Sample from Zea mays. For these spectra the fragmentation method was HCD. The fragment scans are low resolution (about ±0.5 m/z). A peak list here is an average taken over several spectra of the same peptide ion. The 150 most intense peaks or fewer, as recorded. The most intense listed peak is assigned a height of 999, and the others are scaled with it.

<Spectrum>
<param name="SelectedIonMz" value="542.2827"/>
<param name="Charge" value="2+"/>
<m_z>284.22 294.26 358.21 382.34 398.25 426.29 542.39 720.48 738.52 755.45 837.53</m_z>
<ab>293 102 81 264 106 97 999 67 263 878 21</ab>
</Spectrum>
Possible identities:
  ATGVNPYPHK	toss-up, 60%
Fragment ions: y2 (284.22); y6 (755.45); y6-NH3 (738.52); y7-NH3 (837.53); b5-NH3 (426.29)